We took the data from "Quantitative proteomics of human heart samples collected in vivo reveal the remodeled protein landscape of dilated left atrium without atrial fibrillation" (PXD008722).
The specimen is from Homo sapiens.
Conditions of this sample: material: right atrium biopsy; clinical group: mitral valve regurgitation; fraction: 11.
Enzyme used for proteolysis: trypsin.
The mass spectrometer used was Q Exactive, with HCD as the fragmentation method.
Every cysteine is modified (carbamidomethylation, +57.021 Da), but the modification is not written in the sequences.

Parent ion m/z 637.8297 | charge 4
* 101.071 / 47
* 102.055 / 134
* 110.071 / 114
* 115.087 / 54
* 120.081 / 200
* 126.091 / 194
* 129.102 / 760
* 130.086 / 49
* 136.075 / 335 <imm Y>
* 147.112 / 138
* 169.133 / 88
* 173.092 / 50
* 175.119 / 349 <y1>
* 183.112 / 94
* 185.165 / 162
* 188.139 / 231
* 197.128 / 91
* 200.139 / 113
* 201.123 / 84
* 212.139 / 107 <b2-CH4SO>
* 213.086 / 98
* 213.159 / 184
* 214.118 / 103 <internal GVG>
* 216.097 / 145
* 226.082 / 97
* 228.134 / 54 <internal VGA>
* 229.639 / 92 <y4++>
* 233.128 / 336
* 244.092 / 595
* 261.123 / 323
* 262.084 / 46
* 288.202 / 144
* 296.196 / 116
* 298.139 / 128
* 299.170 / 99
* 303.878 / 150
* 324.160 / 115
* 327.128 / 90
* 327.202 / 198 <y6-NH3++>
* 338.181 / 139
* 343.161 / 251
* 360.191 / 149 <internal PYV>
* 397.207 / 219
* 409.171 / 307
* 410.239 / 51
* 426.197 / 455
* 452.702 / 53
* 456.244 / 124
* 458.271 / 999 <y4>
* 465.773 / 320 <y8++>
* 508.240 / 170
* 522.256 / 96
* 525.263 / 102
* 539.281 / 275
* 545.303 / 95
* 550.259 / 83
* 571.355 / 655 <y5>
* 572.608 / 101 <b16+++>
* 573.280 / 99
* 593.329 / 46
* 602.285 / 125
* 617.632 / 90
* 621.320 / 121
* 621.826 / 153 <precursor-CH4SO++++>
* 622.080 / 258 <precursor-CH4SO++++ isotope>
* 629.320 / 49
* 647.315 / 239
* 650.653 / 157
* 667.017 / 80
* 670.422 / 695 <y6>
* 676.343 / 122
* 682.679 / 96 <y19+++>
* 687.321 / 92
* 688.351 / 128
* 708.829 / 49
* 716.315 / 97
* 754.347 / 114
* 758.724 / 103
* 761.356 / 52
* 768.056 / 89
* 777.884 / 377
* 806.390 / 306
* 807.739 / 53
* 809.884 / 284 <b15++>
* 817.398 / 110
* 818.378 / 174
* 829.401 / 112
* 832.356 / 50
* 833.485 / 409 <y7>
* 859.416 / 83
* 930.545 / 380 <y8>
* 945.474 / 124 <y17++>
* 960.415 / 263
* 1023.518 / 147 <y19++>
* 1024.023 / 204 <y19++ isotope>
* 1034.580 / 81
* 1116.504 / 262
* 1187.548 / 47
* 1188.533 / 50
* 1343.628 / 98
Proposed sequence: KM[Oxidation]NLGVGAYRDDN[Ammonia-loss]GKPYVLPSVR
Confidence in the match: 25%
Alternatives: something else (75%)